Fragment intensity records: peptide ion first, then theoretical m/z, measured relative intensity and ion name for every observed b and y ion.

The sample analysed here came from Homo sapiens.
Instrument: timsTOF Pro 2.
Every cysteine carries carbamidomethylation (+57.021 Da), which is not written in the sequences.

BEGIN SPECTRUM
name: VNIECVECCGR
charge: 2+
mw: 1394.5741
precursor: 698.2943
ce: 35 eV
MZ | Height | Ion
:--- | :--- | :---
1296.513 | 59 | y(10)
1182.470 | 20 | y(9)
1069.386 | 100 | y(8)
940.343 | 48 | y(7)
844.387 | 78 | b(7)
780.313 | 81 | y(6)
681.244 | 75 | y(5)
552.202 | 68 | y(4)
327.203 | 64 | b(3)
END SPECTRUM

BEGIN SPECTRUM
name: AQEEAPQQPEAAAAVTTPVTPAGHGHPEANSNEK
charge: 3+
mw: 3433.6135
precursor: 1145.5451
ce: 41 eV
MZ | Height | Ion
:--- | :--- | :---
1453.705 | 61 | y(29)^2
1277.120 | 42 | y(26)^2
882.395 | 100 | b(8)
662.310 | 35 | y(6)
529.225 | 32 | b(5)
458.188 | 43 | b(4)
END SPECTRUM

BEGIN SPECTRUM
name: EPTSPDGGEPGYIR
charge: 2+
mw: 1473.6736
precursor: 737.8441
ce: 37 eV
MZ | Height | Ion
:--- | :--- | :---
1060.506 | 77 | y(10)
963.453 | 56 | y(9)
848.426 | 87 | y(8)
791.405 | 22 | y(7)
605.341 | 100 | y(5)
END SPECTRUM